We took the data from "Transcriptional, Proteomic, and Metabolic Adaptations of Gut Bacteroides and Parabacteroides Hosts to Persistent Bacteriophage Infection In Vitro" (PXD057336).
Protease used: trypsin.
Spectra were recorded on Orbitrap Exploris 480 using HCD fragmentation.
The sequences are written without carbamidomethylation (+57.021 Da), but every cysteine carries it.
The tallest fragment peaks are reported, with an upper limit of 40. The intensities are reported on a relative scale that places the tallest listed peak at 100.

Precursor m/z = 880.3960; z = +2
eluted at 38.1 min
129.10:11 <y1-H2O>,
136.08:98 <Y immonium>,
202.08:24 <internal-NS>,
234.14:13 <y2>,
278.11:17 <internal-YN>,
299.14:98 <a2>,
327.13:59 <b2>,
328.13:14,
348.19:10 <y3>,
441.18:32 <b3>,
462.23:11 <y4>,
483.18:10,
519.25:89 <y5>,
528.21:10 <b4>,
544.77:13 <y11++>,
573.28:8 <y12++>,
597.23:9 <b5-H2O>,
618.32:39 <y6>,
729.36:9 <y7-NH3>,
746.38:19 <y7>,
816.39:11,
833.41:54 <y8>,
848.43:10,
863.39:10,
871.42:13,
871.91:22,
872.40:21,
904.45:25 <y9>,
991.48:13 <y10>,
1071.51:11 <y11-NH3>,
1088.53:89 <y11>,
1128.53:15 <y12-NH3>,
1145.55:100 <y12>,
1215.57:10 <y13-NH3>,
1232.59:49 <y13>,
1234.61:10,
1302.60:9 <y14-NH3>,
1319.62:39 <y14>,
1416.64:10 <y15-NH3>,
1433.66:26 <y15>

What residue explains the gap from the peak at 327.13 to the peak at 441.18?
A gap of 114.05 fits asparagine (N), residue mass 114.04.

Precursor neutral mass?
Multiplying (m/z − 1.00728) by 2 gives a neutral mass of 1758.777 Da.

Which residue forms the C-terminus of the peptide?
The residue is lysine (K).

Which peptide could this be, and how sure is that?
- YYNSSGPSASQVGNNSK, 99%

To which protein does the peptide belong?
TonB dependent receptor (BILFYP9_04243, A0A6N2X4X7, Bacteroides intestinalis), residues 565 to 581 (not unique: other genes encoding it, 4).